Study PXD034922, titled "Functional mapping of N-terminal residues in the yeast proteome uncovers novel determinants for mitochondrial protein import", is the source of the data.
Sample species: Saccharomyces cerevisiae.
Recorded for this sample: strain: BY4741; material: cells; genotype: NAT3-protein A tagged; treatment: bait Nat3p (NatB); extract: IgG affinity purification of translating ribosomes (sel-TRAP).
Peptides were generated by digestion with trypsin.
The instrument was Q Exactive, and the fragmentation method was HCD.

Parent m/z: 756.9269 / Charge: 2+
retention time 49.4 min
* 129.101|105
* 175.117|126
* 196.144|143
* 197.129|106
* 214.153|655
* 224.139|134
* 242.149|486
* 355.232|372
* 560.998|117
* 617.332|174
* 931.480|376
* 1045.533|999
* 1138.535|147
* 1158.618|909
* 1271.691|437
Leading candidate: QLILNSNINLQSR (99%)
PTMs: none
Chemical formula: C64H113N21O21
Monoisotopic mass: 1511.8420 Da
Bond coverage: 6 of 12
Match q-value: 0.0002
Protein: mRNA-binding protein PUF2 (PUF2, Q12221)
Residues: 850-862
Taxon: Saccharomyces cerevisiae
Neutral mass: 1511.839 Da
Interpreted peaks: y1 at 175.12, a2 at 214.15, b2-H2O at 224.14, b2 at 242.15, b3 at 355.23, y5 at 617.33, y8 at 931.48, y9 at 1045.53, y10 at 1158.62, y11 at 1271.69